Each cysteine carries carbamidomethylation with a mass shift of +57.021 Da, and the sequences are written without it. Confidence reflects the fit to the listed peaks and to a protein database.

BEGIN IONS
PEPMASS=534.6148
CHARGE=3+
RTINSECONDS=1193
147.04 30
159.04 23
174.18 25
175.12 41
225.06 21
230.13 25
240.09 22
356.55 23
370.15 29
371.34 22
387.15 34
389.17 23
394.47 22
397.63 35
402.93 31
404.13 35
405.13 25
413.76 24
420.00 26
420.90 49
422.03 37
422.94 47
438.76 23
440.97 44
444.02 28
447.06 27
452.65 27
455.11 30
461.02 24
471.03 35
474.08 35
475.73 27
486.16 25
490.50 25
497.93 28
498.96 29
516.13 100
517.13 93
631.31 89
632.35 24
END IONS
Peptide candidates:
- QKLEDQTKPFPDR (95%)
PTMs: none
Chemical formula: C70H112N20O23
Calculated mass: 1600.8209 Da
Error: +1.0 ppm
Share of listed intensity explained: 18%
Backbone bonds with an ion: 3 of 12
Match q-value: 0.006
Protein match: Runt-related transcription factor 3 (RUNX3, Q13761)
Position in protein: 185-197
Observed mass: 1600.823 Da
Stretches of unproven order: Q1-K8, P9-F10, P11-D12
Ions assigned:
- y5, 631.31
- y1, 175.12
- y3, 387.15
- b3 or y3-NH3, 370.15
- y5 M+1, 632.35
- b2-NH3, 240.09

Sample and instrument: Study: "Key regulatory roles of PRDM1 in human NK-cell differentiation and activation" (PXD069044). Source organism: Homo sapiens. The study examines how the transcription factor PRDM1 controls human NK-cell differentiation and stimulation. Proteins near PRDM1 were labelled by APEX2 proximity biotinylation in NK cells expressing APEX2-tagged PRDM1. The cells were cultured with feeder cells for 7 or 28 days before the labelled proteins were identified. Protease for the digest: trypsin. Measured on Orbitrap Fusion Lumos (HCD). Fragment tolerance: 0.5 m/z.